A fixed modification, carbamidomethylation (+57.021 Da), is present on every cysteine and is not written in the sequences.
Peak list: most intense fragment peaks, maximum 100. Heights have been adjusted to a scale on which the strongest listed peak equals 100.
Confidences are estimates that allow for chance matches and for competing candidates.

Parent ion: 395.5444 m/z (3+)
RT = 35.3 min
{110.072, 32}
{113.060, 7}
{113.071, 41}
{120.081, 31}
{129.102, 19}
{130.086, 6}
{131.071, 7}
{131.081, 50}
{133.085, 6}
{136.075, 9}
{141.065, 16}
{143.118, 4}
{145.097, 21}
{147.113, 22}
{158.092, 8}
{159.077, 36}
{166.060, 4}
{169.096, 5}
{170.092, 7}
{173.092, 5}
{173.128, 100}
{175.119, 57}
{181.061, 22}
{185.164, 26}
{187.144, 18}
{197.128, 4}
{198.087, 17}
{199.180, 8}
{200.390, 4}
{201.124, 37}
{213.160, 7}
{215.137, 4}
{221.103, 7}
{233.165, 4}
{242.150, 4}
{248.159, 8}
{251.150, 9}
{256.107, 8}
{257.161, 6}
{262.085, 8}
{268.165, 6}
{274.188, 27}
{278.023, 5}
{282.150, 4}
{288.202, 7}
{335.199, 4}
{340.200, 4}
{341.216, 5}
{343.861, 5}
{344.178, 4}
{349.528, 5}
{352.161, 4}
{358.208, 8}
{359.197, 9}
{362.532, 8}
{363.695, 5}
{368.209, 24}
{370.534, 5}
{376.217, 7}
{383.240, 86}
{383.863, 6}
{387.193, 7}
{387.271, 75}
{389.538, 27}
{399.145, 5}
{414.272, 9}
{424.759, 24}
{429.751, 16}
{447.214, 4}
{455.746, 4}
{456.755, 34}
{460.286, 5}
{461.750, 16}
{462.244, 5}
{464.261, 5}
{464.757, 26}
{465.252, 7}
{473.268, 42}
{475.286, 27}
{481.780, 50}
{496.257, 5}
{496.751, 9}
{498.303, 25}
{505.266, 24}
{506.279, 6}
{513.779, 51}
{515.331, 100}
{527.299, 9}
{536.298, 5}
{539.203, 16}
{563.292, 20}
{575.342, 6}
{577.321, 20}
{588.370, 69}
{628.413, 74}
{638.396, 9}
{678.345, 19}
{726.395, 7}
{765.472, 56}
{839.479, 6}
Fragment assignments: [(110.072, "H immonium"), (131.081, "a_2+"), (141.065, "b_2-H2O+"), (158.092, "y_1-NH3+"), (159.077, "b_2+"), (175.119, "y_1+"), (185.164, "internal LV-CO"), (213.160, "internal LV"), (242.150, "internal LQ"), (251.150, "internal HL"), (257.161, "y_2-NH3+"), (262.085, "internal NM[+15.9949]"), (274.188, "y_2+"), (341.216, "internal QLV"), (383.240, "y_6++"), (387.271, "y_3+"), (389.538, "precursor-H2O+++"), (399.145, "internal NM[+15.9949]H"), (424.759, "y_7-CH4SO++"), (447.214, "b_8-H2O++"), (456.755, "y_7++"), (481.780, "y_8-CH4SO++"), (496.751, "b_9-H2O++"), (498.303, "y_4-NH3+"), (505.266, "y_8-NH3++"), (513.779, "y_8++"), (515.331, "y_4+"), (539.203, "b_5-H2O+"), (628.413, "y_5+"), (765.472, "y_6+")]
Proposed peptides: {"GTNM[+15.9949]HLQLVR": "confident"}
PTMs: oxidation on M4; Molecular formula: C49H85N17O15S; Mass error: -1.5 ppm; Matched intensity: 51%; Neutral mass: 1183.611 Da; Order taken from the database: G1-T2

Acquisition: The sample analysed here came from Homo sapiens. Fragmentation by HCD.